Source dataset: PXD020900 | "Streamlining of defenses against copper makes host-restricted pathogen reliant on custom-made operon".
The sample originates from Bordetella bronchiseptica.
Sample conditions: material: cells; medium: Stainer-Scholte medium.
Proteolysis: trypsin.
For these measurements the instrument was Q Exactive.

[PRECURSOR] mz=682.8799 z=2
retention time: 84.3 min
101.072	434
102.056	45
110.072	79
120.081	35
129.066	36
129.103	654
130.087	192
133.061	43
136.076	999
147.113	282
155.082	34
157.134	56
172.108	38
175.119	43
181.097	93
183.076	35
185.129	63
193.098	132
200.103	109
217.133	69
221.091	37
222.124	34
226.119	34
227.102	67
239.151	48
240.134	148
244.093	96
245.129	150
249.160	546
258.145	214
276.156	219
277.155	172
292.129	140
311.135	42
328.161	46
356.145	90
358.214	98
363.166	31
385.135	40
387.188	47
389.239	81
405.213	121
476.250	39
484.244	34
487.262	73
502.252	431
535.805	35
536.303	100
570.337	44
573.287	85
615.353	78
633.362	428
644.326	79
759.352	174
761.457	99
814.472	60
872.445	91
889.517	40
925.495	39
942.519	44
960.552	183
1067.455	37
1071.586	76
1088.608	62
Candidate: LYQAQKPFLEK 0.99
Modifications: none | Molecular formula: C65H101N15O17 | Intensity explained: 69% | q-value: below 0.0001 | Protein match: ABC transporter, substrate-binding protein, family 7 (L490_2801, A0ABR4RL34) | Organism: Bordetella bronchiseptica | Residues whose order the peaks leave open: L1-Y2
Annotation:
y1 +K	147.11
y2 +E	276.16
y3 +L	389.24
y4 +F	536.30
y5 +P	633.36
y6 +K	761.46
y7 +Q	889.52
y8 +A	960.55
y9 +Q	1088.61
b2 +LY	277.16
b3 +Q	405.21
b4 +A	476.25
y1-H2O	129.10
y1-NH3	130.09
y2-H2O	258.15
y5-H2O	615.35
y9-H2O++	535.81
a2	249.16
int. QA-CO	172.11
int. QA	200.10
int. PF-CO	217.13
int. PF	245.13
int. YQ	292.13
int. QAQ	328.16
int. PFL	358.21
int. YQA	363.17
imm Q	101.07
imm E	102.06
imm F	120.08
imm Y	136.08